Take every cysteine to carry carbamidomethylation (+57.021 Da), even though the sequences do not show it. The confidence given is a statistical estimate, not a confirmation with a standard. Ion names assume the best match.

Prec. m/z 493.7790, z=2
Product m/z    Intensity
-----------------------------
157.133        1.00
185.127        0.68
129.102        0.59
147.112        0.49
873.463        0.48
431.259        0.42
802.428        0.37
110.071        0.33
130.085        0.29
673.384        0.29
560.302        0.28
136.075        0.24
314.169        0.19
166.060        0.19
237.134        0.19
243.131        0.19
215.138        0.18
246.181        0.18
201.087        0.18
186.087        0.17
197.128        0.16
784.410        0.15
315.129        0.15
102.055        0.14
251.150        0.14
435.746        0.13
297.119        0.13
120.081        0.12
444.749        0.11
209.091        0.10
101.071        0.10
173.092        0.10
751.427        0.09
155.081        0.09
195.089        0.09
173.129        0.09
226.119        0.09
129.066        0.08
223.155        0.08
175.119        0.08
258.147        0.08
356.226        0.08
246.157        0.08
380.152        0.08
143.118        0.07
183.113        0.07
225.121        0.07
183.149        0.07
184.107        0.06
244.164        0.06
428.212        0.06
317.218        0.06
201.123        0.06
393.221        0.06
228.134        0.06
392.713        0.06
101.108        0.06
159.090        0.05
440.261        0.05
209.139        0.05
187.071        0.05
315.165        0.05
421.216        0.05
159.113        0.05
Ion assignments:
imm(Q) 101.071
imm(K) 101.108
imm(E) 102.055
y(1)-H2O 129.102
y(1)-NH3 130.085
y(1) 147.112
a(2) 157.133
internal AE-CO 173.092
b(2) 185.127
internal GQ 186.087
internal EG 187.071
internal AE 201.087
internal EL-CO 215.138
internal EL-H2O 225.121
internal QV 228.134
internal EL 243.131
y(2) 246.181
internal EGQ-H2O 297.119
b(3) 314.169
internal EGQ 315.129
y(3)-H2O 356.226
y(7)-H2O^2 392.713
internal LEGQ 428.212
y(4) 431.259
y(5) 560.302
y(6) 673.384
y(7)-H2O 784.410
y(7) 802.428
y(8) 873.463
Call: IAELEGQVK, probability 99%
Mods: none
Precursor error: -1.0 ppm
Share of listed intensity explained: 67%
Measured neutral mass: 985.543 Da
Order taken from the database: G6-Q7

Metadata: The digest was prepared with trypsin. Run on Q Exactive, fragmented with HCD.